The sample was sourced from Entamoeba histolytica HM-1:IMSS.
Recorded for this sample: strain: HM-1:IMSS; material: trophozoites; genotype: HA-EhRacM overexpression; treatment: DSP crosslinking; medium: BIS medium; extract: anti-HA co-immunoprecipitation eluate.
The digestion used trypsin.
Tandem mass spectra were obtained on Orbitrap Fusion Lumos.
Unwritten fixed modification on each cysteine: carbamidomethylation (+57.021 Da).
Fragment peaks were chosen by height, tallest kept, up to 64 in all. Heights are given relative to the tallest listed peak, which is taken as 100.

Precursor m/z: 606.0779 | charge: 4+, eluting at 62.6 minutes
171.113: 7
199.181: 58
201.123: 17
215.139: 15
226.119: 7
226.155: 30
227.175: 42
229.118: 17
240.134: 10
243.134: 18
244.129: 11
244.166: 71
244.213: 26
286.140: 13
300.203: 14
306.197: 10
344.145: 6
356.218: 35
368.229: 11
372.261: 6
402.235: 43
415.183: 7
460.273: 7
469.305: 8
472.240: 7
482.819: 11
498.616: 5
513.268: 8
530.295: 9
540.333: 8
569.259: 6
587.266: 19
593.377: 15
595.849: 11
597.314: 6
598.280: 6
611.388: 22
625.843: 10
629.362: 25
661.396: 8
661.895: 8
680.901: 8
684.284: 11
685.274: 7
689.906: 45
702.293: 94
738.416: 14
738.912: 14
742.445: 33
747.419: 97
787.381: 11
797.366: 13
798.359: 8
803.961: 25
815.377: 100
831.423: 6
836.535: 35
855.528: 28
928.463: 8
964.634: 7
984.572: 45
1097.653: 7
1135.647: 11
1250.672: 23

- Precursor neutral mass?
  Subtract 1.00728 from the m/z and multiply the result by 4: 2420.282 Da.

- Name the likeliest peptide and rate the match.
  KDDLDDLLDGLEDKPKPAAKPK
Estimated confidence: confident, 99%

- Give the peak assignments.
  171.113 (GL internal), 201.123 (DL-CO internal), 215.139 (LE-CO internal), 226.119 (b2-H2O), 226.155 (y2-H2O), 229.118 (DL internal), 240.134 (PAA internal), 243.134 (LE internal), 244.129 (b2), 244.166 (y2), 286.140 (LDG internal), 306.197 (y6++), 344.145 (DDL internal), 368.229 (KPAA internal), 372.261 (y3), 415.183 (DGLE internal), 460.273 (y13+++), 472.240 (b4), 482.819 (y9++), 498.616 (y14+++), 540.333 (y10++), 569.259 (b5-H2O), 587.266 (b5), 593.377 (PKPAAK internal), 595.849 (y11-H2O++), 611.388 (y6), 661.396 (y12++), 661.895 (y12++ 13C), 680.901 (y13-H2O++), 684.284 (b6-H2O), 685.274 (b6-NH3), 689.906 (y13++), 702.293 (b6), 738.416 (y14-H2O++), 738.912 (y14-NH3++), 747.419 (y14++), 787.381 (a7), 797.366 (b7-H2O), 798.359 (b7-NH3), 803.961 (y15++), 815.377 (b7), 836.535 (y8), 928.463 (b8), 964.634 (y9)
Likely also present: ILEIIVQPGTK, 2+, precursor 605.87. Ions: 227.175 (b2), 356.218 (b3), 402.235 (y4), 469.305 (b4), 530.295 (y5), 629.362 (y6), 742.445 (y7), 855.528 (y8), 984.572 (y9), 1097.653 (y10)